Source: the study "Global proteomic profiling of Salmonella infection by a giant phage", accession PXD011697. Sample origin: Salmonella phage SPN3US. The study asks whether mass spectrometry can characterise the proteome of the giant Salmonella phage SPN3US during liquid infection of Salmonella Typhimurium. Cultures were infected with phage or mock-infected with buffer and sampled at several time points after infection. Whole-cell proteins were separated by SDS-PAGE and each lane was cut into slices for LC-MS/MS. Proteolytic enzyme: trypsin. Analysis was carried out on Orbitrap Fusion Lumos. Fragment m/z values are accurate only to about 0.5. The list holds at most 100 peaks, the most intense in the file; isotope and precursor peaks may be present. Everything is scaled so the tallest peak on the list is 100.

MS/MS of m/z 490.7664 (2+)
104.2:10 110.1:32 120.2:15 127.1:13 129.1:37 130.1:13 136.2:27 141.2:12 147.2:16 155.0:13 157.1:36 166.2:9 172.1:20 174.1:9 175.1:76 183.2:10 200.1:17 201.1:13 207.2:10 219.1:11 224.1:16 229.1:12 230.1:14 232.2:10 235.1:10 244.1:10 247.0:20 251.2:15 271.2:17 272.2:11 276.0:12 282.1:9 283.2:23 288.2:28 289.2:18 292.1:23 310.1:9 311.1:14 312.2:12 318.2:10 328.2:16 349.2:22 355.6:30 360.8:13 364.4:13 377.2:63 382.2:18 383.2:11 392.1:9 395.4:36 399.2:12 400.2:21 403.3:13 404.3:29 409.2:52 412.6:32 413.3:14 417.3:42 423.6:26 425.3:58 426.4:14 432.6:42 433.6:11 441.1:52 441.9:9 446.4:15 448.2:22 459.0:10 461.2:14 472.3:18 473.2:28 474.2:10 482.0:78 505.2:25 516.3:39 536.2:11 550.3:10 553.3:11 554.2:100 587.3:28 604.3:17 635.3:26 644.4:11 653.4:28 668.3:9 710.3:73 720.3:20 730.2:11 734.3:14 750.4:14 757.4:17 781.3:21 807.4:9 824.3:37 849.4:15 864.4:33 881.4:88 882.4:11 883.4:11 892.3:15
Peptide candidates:
* VGNGVEHIR (near certain)
Mods: none
Bond coverage: 8 of 8
Precursor neutral mass: 979.518 Da
Order not fixed by the main ion series: none
Peak identities: imm(H) at 110.1; a2 at 129.1; b2 at 157.1; y1 at 175.1; b3 or y2-NH3 at 271.2; y2 at 288.2; b4-H2O at 310.1; b4-NH3 at 311.1; b4 at 328.2; y6(2+) at 355.6; b5-H2O at 409.2; y3 at 425.3; y3+i at 426.4; y8(2+) at 441.1; precursor-H2O(2+) at 482.0; y4 at 554.2; y5-H2O at 635.3; y5 at 653.4; y6 at 710.3; y7-NH3 at 807.4; y7 at 824.3; y8 at 881.4; y8+i at 882.4